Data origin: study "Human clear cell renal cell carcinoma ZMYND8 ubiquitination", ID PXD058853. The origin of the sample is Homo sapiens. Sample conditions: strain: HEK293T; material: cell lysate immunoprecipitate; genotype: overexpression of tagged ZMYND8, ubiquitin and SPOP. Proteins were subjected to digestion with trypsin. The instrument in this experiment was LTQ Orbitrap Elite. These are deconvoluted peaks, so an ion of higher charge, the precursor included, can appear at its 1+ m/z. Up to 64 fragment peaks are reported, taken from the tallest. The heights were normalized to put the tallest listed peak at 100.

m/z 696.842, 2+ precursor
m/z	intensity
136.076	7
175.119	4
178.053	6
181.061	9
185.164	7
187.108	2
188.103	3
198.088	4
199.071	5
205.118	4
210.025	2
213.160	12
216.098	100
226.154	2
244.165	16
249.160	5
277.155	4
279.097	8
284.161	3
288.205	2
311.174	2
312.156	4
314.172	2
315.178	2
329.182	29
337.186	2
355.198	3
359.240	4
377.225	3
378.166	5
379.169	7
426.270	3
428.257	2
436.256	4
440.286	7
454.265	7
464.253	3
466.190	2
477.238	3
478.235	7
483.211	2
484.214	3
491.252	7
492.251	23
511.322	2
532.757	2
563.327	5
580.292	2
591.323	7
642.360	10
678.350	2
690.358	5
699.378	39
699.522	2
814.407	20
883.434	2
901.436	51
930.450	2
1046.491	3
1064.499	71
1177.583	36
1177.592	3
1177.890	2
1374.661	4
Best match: SQIYSDGPGEALR
Confidence: 99%
Molecular formula: C59H93N17O22; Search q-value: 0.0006; Source protein: ATP-dependent RNA helicase DDX3X (DDX3X, O00571); Residues: 240-252; Neutral mass: 1391.669 Da; Termini: one end was not made by the enzyme
Marked peaks: {"175.119": "y1", "288.205": "y2", "359.240": "y3", "642.360": "y6", "699.378": "y7", "814.407": "y8", "901.436": "y9", "1064.499": "y10", "532.757": "y10^2", "1177.583": "y11", "216.098": "b2", "329.182": "b3", "492.251": "b4", "883.434": "y9-18", "1046.491": "y10-18", "580.292": "y11-18^2", "198.088": "b2-18", "199.071": "b2-17", "311.174": "b3-18", "312.156": "b3-17", "188.103": "a2", "464.253": "a4", "249.160": "internal IY-28", "277.155": "internal IY", "314.172": "internal EAL", "136.076": "immonium Y"}